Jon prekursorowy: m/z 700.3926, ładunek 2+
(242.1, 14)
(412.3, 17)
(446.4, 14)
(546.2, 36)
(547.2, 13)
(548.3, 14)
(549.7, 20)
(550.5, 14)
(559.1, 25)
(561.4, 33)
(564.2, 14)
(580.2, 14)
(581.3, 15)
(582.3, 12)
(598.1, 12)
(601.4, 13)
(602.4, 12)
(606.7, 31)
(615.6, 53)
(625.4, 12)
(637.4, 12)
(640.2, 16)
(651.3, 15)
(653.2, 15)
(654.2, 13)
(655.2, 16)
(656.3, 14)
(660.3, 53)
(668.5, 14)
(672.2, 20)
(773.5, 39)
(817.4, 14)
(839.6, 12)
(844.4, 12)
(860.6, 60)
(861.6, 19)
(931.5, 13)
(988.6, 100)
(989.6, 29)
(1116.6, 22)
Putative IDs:
* VALQGASLVDDAIK | very high, 99%
Calculated mass: 1398.7718 Da | Mass error: -0.9 ppm | Matched intensity: 55% | Bonds covered: 9 of 13 | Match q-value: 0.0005
Explained peaks: b4 = 412.3, y4 = 446.4, y11++ = 559.1, y5 = 561.4, y12++ = 615.6, y6 = 660.3, y7 = 773.5, b9 = 839.6, y8 = 860.6, y8 isotope = 861.6, y9 = 931.5, y10 = 988.6, y10 isotope = 989.6, y11 = 1116.6

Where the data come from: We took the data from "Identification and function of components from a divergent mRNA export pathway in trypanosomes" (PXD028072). The sample was obtained from Trypanosoma cruzi Dm28c. Conditions of this sample: strain: Dm28c; genotype: wild type. Protease for the digest: trypsin. MS used: LTQ Orbitrap XL ETD. Fragment masses are of low resolution, good to about 0.5 m/z.